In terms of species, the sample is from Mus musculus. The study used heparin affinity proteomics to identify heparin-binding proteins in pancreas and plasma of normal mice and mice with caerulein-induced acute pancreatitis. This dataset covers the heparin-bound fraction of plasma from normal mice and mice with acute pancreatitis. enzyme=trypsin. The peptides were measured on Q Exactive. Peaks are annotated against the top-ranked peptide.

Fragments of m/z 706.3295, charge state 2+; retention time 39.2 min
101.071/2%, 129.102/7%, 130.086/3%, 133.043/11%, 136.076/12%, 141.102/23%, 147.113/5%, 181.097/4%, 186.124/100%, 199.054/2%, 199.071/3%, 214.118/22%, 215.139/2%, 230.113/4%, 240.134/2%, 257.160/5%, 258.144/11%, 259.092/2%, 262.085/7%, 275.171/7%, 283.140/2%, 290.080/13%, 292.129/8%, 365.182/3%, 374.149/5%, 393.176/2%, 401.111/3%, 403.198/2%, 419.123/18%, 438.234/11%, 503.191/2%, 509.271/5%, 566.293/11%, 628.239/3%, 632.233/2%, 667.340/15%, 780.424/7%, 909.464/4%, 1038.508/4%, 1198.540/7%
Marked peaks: 147.113 -> y1 +K, 275.171 -> y2 +Q, 438.234 -> y3 +Y, 509.271 -> y4 +A, 566.293 -> y5 +G, 667.340 -> y6 +T, 780.424 -> y7 +I, 909.464 -> y8 +E, 1038.508 -> y9 +E, 1198.540 -> y10 +C(cam), 214.118 -> b2 +(cam)-GV, 374.149 -> b3 +C(cam), 503.191 -> b4 +E, 632.233 -> b5 +E, 129.102 -> y1-18, 130.086 -> y1-17, 257.160 -> y2-18, 258.144 -> y2-17, 186.124 -> a2, 215.139 -> IT internal, 230.113 -> TGA internal, 259.092 -> EE internal, 262.085 -> C(cam)E-28 internal, 290.080 -> C(cam)E internal, 292.129 -> YQ internal, 393.176 -> TGAY internal, 401.111 -> C(cam)EE-18 internal, 419.123 -> C(cam)EE internal, 101.071 -> imm. Q, 133.043 -> imm. C(cam), 136.076 -> imm. Y
Call: (cam)-GVC(cam)EEITGAYQK (moderate, 70%)
Precursor neutral mass: 1410.644 Da